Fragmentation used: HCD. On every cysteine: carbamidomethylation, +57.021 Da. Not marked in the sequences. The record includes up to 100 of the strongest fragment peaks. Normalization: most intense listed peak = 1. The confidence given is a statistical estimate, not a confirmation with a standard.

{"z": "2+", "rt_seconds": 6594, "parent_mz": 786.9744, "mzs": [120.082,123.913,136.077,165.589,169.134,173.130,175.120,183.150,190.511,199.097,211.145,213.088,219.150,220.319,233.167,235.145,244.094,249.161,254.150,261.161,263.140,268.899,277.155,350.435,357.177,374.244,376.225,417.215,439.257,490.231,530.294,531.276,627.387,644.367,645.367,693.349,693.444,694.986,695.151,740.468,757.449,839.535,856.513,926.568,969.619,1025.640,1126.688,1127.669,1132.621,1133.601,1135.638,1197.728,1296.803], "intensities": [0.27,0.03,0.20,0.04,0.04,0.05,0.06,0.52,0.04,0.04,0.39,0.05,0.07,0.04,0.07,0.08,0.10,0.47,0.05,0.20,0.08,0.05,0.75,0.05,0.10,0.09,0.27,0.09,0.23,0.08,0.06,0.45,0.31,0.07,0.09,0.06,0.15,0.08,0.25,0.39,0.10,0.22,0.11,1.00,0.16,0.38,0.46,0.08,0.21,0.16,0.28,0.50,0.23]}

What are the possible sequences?
IYVATVSVLPELLR
Confidence: high, 99%

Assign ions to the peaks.
y8 926.568 | b2 277.155 | int LP-CO 183.150 | y11 1197.728 | a2 249.161 | y10 1126.688 | int LP 211.145 | y6 740.468 | y9 1025.640 | y5 627.387 | b3 376.225 | y12 1296.803 | int VLPE 439.257 | y7 839.535 | Imm-Y 136.077 | int YV-CO 235.145 | int YV 263.140 | b5-H2O 530.294 | y1 175.120

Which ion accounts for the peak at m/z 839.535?
The annotation at m/z 839.535 is y7, which stands for the last 7 residues (VLPELLR), charge 1+.

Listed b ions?
b2 and b3.

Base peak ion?
m/z 926.568 is y8: the last 8 residues (SVLPELLR), charge 1+.